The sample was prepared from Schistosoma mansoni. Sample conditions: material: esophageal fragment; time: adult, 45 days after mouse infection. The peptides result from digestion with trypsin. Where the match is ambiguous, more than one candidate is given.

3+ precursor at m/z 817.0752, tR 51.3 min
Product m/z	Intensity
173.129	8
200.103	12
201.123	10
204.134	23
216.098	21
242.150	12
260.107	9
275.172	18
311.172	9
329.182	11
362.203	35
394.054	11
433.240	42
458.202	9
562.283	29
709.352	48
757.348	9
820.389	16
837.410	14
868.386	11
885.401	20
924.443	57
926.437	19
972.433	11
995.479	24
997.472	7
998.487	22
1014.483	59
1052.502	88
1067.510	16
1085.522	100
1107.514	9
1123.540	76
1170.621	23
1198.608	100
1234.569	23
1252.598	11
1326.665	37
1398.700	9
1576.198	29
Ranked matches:
1) LSQLDDRADALQAGASQFEASAGK, 0.90
Modifications: none
Precursor error: +6.4 ppm
Bond coverage: 16 of 23
Protein match: Synaptobrevin, putative/Pfam:PF00957 (A0A3Q0KKK3)
Organism: Schistosoma mansoni
Peak identities: [(173.129, "a2"), (200.103, "int(QA)"), (201.123, "b2"), (204.134, "y2"), (216.098, "int(SQ)"), (242.150, "int(QL)"), (275.172, "y3"), (311.172, "b3-H2O"), (329.182, "b3"), (362.203, "y4"), (433.240, "y5"), (458.202, "int(DDRA)"), (562.283, "y6"), (709.352, "y7"), (820.389, "y8-NH3"), (837.410, "y8"), (924.443, "y9"), (995.479, "y10"), (1014.483, "b9"), (1052.502, "y11"), (1067.510, "b10-H2O"), (1085.522, "b10"), (1123.540, "y12"), (1198.608, "b11"), (1234.569, "y13-NH3"), (1326.665, "b12")]